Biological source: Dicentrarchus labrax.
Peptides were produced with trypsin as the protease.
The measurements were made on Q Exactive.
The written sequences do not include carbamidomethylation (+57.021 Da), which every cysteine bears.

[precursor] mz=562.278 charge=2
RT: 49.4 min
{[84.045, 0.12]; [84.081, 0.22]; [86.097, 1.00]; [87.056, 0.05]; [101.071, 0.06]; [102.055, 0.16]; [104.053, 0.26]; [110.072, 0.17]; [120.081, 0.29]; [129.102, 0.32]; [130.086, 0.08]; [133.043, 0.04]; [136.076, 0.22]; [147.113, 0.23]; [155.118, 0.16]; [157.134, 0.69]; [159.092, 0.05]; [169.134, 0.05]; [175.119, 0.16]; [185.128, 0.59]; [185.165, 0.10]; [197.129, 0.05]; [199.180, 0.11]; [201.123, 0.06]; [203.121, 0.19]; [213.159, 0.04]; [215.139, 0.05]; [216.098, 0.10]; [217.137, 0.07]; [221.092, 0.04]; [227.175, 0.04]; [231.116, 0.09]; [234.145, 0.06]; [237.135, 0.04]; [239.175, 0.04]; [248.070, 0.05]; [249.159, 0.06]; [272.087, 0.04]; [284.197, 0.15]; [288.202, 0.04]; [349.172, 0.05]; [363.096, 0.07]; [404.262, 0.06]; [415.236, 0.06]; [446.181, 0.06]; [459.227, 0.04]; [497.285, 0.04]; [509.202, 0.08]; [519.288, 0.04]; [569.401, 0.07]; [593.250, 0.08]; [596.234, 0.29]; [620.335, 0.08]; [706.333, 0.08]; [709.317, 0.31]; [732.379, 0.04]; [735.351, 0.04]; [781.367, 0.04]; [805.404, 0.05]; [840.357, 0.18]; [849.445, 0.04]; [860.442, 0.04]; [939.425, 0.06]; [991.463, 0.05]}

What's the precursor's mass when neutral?
Subtract 1.00728 from the m/z and multiply the result by 2: 1122.541 Da.

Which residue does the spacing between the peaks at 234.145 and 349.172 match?
The gap amounts to 115.027; the matching residue is aspartate (D) at residue mass 115.027.

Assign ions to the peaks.
y1 +K (147.11), y2 +S (234.15), y3 +D (349.17), y4 +C (509.20), y5 +S (596.23), y6 +I (709.32), y7 +M (840.36), y8 +V (939.43), b2 +AI (185.13), b3 +V (284.20), b4 +M (415.24), y1-H2O (129.10), y1-NH3 (130.09), a2 (157.13), int IV-CO (185.17), int IS (201.12), int VM-CO (203.12), int IV (213.16), int VM (231.12), int SC (248.07), int SCD (363.10), immonium K-NH3 (84.08), immonium L/I (86.10), immonium M (104.05), immonium C(cam) (133.04)

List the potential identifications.
AIVMISCDSK (0.99)
Looks chimeric with: RCEFIMEVTDKTR/3 at m/z 562.28, with y1 (175.12), y3 (404.26), b3 (446.18), y4 (519.29), b4 (593.25), y5 (620.34), b5 (706.33)